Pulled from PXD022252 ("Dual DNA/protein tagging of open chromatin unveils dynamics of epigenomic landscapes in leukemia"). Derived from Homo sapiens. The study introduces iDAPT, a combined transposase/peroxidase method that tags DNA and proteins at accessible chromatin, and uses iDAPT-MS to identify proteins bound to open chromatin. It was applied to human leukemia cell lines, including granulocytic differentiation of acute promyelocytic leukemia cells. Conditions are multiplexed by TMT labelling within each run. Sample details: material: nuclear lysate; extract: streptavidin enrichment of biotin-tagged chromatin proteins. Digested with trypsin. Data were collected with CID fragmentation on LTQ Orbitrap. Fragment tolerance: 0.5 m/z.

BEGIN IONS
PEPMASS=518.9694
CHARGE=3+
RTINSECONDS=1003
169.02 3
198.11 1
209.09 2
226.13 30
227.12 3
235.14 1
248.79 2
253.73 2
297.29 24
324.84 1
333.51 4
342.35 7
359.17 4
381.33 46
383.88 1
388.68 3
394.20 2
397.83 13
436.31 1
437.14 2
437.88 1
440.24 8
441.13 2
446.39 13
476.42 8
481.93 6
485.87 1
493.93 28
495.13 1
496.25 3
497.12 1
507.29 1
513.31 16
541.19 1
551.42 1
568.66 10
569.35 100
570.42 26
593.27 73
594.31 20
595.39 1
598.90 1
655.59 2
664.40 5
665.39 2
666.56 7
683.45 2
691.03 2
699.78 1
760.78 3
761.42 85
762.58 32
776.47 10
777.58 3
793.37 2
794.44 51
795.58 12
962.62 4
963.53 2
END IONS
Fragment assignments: 297.29 [y5 2+ or y8 3+], 359.17 [y3], 381.33 [y7 2+], 397.83 [b5 2+], 440.24 [b2], 441.13 [b2 isotope], 446.39 [b6 2+], 481.93 [b7 2+], 493.93 [y9 2+], 496.25 [y4], 497.12 [y4 isotope], 513.31 [p-H2O 3+], 569.35 [b3], 570.42 [b3 isotope], 593.27 [y5], 594.31 [y5 isotope], 664.40 [y6], 665.39 [y6 isotope], 666.56 [b4], 761.42 [y7], 762.58 [y7 isotope], 776.47 [b5-H2O], 777.58 [b5-H2O isotope], 794.44 [b5], 795.58 [b5 isotope], 962.62 [b7], 963.53 [b7 isotope]
Interpretation: (tmt)-PLEPQPAPHLAR
Estimated confidence: 99%
Modified residues: a TMT 6/10/11-plex tag on the N-terminus
Calculated mass: 1553.8881 Da
Error: -1.1 ppm
Intensity explained: 85%
Cleavages seen: 8 of 11
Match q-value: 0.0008
Measured neutral mass: 1553.886 Da